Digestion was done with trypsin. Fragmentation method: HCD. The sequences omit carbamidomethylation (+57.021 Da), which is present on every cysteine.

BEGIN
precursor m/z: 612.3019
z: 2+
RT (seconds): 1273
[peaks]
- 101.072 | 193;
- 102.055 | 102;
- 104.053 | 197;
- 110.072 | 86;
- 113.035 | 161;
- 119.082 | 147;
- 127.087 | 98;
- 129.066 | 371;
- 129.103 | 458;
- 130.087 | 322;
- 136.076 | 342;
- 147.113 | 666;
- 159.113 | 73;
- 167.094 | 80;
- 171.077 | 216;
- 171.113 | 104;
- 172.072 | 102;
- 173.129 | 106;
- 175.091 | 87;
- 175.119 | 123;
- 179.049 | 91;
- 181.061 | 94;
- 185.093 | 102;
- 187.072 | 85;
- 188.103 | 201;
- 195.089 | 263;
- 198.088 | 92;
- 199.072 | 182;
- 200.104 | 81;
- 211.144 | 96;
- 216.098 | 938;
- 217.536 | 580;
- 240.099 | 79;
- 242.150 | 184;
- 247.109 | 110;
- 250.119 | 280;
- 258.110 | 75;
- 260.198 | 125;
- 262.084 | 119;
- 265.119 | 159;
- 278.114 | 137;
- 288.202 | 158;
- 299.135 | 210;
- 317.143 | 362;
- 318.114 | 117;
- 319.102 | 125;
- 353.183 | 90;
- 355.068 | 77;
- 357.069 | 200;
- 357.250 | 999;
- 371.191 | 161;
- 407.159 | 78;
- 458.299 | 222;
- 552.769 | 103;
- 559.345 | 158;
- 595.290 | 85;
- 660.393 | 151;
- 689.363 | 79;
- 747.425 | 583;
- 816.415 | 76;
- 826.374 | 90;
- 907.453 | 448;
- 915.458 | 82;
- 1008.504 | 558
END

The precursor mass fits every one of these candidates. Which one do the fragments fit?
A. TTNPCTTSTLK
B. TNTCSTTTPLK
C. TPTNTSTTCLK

TNTCSTTTPLK, listed as B.

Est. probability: 99%
Interpreted peaks: 147.11 [y1 +K]; 260.20 [y2 +L]; 357.25 [y3 +P]; 458.30 [y4 +T]; 559.35 [y5 +T]; 660.39 [y6 +T]; 747.43 [y7 +S]; 907.45 [y8 +C]; 1008.50 [y9 +T]; 216.10 [b2 +TN]; 317.14 [b3 +T]; 129.10 [y1-18]; 130.09 [y1-17]; 552.77 [y10-18(2+)]; 198.09 [b2-18]; 199.07 [b2-17]; 299.14 [b3-18]; 188.10 [a2]; 211.14 [PL internal]; 262.08 [TC internal]